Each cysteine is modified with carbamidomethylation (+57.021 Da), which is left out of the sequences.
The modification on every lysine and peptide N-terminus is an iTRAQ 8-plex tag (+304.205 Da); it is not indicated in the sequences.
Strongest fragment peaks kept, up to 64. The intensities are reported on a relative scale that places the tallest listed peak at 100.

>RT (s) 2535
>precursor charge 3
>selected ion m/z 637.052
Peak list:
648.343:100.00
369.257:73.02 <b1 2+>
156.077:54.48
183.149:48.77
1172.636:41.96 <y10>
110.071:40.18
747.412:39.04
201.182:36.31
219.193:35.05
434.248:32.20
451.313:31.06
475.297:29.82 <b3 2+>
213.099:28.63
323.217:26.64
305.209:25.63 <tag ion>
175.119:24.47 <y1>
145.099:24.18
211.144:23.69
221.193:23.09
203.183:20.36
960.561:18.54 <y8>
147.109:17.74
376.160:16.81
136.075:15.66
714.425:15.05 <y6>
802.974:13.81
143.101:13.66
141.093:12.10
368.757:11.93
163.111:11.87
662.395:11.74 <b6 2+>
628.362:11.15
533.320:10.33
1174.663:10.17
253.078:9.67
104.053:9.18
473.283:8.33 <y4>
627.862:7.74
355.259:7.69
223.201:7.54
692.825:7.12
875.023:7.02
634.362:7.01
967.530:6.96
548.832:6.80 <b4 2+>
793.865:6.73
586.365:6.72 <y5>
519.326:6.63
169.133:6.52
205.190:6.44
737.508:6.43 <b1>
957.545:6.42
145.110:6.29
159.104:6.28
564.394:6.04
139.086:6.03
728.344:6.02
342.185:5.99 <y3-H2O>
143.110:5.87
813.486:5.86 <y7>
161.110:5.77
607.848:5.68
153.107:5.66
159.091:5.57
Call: KPDFVQIINAR (99%)
Modifications: only the fixed ones
Molecular formula: C73[13C]14H145N23[15N]2O22
Intensity explained: 24%
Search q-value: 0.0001
Protein match: Triosephosphate isomerase (TIM, K0E682)
Protein positions: 238-248

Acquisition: Sample species: Penaeus vannamei. Recorded for this sample: material: hepatopancreas; treatment: white spot syndrome virus infection; time: 12 h post infection. Proteolytic enzyme: trypsin. Instrument: Q Exactive HF.